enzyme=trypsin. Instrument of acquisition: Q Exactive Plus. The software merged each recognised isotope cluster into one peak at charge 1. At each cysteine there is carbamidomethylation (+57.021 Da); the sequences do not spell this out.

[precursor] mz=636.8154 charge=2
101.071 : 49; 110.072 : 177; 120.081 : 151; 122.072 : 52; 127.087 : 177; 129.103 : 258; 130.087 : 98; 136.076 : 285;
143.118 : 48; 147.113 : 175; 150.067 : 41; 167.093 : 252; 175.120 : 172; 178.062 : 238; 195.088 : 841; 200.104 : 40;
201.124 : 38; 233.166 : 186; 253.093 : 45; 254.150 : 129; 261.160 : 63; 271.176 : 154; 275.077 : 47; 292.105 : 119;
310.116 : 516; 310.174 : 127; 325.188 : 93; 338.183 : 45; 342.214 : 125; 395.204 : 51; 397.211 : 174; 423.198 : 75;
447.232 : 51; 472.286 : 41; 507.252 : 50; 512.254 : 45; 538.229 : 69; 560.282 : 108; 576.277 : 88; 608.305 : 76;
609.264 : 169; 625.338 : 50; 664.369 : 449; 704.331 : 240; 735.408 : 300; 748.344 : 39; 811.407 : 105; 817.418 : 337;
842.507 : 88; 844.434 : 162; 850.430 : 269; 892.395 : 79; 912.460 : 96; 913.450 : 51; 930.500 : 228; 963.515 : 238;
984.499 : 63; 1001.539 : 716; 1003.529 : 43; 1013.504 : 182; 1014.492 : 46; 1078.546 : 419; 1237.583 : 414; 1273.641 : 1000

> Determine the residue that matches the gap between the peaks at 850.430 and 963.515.
The observed gap, 113.085, agrees with the residue mass of leucine or isoleucine (L/I), 113.084.

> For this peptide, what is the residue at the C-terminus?
The residue is lysine (K).

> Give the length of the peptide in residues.
A total of 12 residues.

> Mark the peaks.
110.072 -> imm. H | 129.103 -> y1-H2O | 130.087 -> y1-NH3 | 136.076 -> imm. Y | 147.113 -> y1 | 167.093 -> a2 | 195.088 -> b2 | 201.124 -> int LS | 253.093 -> int HD | 292.105 -> b3-H2O | 310.116 -> b3 | 310.174 -> y2 | 395.204 -> a4 | 397.211 -> y3 | 423.198 -> b4 | 538.229 -> b5 | 608.305 -> y11(2+) | 609.264 -> b6 | 664.369 -> y6 | 735.408 -> y7 | 850.430 -> y8 | 963.515 -> y9 | 1078.546 -> y10

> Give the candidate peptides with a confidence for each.
GHDIDAPGLSYK - almost certain

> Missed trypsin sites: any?
Missed sites: 0.

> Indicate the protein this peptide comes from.
DNA topoisomerase 4 subunit A (parC, A0A330G620), residues 515 to 526 (other genes whose proteins hold it: 1).